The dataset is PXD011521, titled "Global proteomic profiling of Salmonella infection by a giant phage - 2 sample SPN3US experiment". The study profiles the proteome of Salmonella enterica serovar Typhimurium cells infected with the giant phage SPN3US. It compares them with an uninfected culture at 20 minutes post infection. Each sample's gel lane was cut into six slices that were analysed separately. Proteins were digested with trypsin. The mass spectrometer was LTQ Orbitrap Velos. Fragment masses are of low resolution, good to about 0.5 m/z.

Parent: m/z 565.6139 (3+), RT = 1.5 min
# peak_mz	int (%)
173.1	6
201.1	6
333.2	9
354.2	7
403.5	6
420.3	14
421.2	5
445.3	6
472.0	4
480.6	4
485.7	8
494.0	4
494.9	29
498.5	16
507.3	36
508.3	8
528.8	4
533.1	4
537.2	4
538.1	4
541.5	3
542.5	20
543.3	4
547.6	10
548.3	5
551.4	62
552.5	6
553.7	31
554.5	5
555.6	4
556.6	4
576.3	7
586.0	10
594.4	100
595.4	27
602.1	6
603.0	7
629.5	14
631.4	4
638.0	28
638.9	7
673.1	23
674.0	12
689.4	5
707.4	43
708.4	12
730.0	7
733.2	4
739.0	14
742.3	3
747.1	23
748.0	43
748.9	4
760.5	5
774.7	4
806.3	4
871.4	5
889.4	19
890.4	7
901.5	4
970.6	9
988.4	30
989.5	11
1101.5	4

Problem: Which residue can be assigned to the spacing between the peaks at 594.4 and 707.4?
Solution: The gap is 113.0, which matches leucine or isoleucine (L/I), residue mass 113.1.

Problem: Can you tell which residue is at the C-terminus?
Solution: Lysine, written K.

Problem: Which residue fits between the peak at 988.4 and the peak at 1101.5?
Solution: With a residue mass of 113.1, leucine or isoleucine (L/I) matches the gap of 113.1.

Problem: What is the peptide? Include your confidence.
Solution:
  SLTDTLEEVLSSSGEK	99%

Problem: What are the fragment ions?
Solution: 333.2 [y(3)] | 420.3 [y(4)] | 507.3 [y(5)] | 594.4 [y(6)] | 707.4 [y(7)] | 354.2 [y(7)^2+] | 748.0 [y(14)^2+] | 201.1 [b(2)] | 631.4 [b(6)] | 760.5 [b(7)] | 889.4 [b(8)] | 445.3 [b(8)^2+] | 988.4 [b(9)] | 494.9 [b(9)^2+] | 1101.5 [b(10)] | 551.4 [b(10)^2+] | 576.3 [y(6)-H2O] | 689.4 [y(7)-H2O] | 739.0 [y(14)-H2O^2+] | 871.4 [b(8)-H2O] | 970.6 [b(9)-H2O] | 542.5 [b(10)-H2O^2+] | 586.0 [b(11)-H2O^2+] | 629.5 [b(12)-H2O^2+] | 673.1 [b(13)-H2O^2+] | 173.1 [a(2)] | 421.2 [y(4) 13C] | 508.3 [y(5) 13C] | 595.4 [y(6) 13C] | 708.4 [y(7) 13C] | 890.4 [b(8) 13C] | 989.5 [b(9) 13C]

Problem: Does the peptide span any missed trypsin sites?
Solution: It has none.

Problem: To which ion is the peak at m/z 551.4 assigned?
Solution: Assignment for m/z 551.4: b(10)^2+, i.e. the first 10 residues (SLTDTLEEVL), charge 2+.

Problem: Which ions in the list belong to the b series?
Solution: b2, b6, b7, b8, b9 and b10.